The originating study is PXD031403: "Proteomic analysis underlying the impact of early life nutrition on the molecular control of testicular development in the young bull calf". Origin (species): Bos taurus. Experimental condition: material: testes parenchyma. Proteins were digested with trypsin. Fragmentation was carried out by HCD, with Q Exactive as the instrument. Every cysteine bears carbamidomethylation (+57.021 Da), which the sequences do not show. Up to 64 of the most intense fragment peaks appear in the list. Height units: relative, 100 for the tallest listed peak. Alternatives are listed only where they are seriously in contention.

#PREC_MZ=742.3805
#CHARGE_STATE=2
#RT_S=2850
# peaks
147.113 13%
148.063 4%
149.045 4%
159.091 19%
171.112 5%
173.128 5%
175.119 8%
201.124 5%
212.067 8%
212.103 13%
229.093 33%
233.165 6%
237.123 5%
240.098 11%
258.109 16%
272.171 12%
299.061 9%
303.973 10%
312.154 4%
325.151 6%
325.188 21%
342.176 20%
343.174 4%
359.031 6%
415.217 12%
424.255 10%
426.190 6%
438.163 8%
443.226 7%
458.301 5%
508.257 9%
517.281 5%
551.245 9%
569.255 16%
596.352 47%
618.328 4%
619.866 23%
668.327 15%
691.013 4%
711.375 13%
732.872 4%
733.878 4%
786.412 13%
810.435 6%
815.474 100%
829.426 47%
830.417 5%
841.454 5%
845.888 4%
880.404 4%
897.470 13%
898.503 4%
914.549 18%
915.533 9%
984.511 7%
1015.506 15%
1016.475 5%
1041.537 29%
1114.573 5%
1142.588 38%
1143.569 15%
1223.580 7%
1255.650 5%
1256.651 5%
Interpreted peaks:
  175.119 y1 +R
  272.171 y2 +P
  596.352 y5 +PNL
  711.375 y6 +D
  810.435 y7 +V
  897.470 y8 +S
  984.511 y9 +S
  1041.537 y10 +G
  1142.588 y11 +T
  1255.650 y12 +L
  229.093 b2 +NN
  342.176 b3 +L
  443.226 b4 +T
  212.067 b2-NH3
  325.151 b3-NH3
  733.878 parent-NH3++
  312.154 VDP internal
  325.188 PNL internal
  1256.651 y12 isotope
Leading candidate: NNLTGSSVDPNLPR
Certainty: very strong, 99%
Could also be: none in contention
Theoretical neutral mass: 1482.7427 Da
Matched intensity: 35%
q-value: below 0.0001
Protein match: BAR/IMD domain-containing adapter protein 2-like 1 (BAIAP2L1, F1MXR0)
Location: 315-328
Taxon: Bos taurus